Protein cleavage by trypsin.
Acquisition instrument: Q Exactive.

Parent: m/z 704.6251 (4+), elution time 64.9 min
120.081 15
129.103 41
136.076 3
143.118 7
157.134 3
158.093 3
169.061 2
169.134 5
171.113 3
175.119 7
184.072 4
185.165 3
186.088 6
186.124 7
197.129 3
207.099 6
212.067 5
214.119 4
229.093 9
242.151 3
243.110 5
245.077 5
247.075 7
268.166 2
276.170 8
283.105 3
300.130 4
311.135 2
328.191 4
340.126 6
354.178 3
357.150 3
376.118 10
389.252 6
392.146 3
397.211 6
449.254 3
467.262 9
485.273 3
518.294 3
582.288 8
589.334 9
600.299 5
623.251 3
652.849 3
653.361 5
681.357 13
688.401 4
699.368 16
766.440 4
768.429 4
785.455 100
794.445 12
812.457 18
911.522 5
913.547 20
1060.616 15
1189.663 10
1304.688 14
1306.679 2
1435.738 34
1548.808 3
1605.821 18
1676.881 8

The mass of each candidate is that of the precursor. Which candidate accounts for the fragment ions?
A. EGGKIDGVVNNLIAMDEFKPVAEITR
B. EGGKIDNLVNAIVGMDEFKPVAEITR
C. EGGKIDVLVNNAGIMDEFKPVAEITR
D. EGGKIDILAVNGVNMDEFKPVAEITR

C, sequence EGGKIDVLVNNAGIMDEFKPVAEITR. Matching the b and y ions to the spectrum gives 15 for A, 15 for B, 21 for C and 16 for D.

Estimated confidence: firm
Peaks accounted for: 175.12 y1, 276.17 y2, 389.25 y3, 518.29 y4, 589.33 y5, 688.40 y6, 785.46 y7, 913.55 y8, 1060.62 y9, 1189.66 y10, 1304.69 y11, 652.85 y11^2+, 1435.74 y12, 1548.81 y13, 1605.82 y14, 1676.88 y15, 485.27 b5, 600.30 b6, 699.37 b7, 812.46 b8, 911.52 b9, 158.09 y1-NH3, 186.12 y3-H2O^2+, 768.43 y7-NH3, 1306.68 y24-NH3^2+, 169.06 b2-H2O, 354.18 b4-H2O, 467.26 b5-H2O, 582.29 b6-H2O, 681.36 b7-H2O, 794.45 b8-H2O, 143.12 internal GI-CO, 169.13 internal PV-CO, 171.11 internal GI, 186.09 internal NA, 197.13 internal PV, 214.12 internal VN, 229.09 internal NN, 242.15 internal AGI, 243.11 internal NAG, 245.08 internal DE, 247.08 internal MD, 268.17 internal PVA, 300.13 internal NNA, 357.15 internal NNAG, 376.12 internal MDE, 392.15 internal DEF, 397.21 internal PVAE, 120.08 imm F